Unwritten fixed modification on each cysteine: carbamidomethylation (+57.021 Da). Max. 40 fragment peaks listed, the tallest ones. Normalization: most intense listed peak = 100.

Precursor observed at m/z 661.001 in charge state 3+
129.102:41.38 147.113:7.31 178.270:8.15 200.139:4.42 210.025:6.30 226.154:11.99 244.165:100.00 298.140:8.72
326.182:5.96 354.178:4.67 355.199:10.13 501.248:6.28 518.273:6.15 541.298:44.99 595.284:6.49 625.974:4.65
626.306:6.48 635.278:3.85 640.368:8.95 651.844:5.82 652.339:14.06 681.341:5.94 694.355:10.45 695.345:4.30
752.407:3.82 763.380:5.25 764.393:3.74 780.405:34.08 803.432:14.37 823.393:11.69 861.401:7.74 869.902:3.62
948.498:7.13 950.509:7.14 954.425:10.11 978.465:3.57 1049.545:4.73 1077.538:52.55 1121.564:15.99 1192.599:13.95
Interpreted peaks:
y6 823.393
y5 694.355
y7 954.425
y4^2+ 298.140
y14-17^2+ 861.401
y4 595.284
y14^2+ 869.902
Peptide call: LKQAKEEAQMEVEQYR as its M+1 isotope [probable]
Explained intensity: 11%
Backbone bonds with an ion: 5 of 15
From protein: V-type proton ATPase subunit G 2 (Atp6v1g2, Q9WTT4)
Protein positions: 33-48
Observed mass: 1979.981 Da (M+1 peak)
Stretches of unproven order: L1-K2, Q3-Q9, E13-R16

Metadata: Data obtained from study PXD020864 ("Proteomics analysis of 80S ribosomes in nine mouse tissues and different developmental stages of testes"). Species sampled: Mus musculus. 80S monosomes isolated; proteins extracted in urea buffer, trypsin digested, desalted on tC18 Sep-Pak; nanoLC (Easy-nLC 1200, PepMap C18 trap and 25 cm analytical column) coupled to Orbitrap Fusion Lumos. Experimental condition: material: brain; time: adult; extract: 80S ribosome (monosome) proteins. The digestion used trypsin. Instrument: Orbitrap Fusion Lumos; fragmentation: HCD.